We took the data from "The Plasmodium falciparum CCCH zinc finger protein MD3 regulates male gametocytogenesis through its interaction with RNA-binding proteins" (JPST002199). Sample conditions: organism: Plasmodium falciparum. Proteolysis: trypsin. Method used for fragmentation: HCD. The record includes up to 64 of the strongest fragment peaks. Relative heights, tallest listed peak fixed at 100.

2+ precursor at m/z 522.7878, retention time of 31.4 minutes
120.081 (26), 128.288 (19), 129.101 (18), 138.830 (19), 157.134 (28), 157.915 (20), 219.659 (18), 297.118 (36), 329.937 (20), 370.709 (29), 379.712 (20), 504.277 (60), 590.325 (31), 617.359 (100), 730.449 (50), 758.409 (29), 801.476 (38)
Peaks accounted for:
| m/z | ion |
|---|---|
| 297.118 | b3-H2O |
| 504.277 | y4 |
| 617.359 | y5 |
| 730.449 | y6 |
| 801.476 | y7 |
Peptide: ENALLELSR, probability 0.99
PTMs: none; Calculated mass: 1043.5611 Da; Precursor mass error: -0.1 ppm; Backbone bonds with an ion: 4 of 8; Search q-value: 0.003; Stretches of unproven order: E1-N2, E6-R9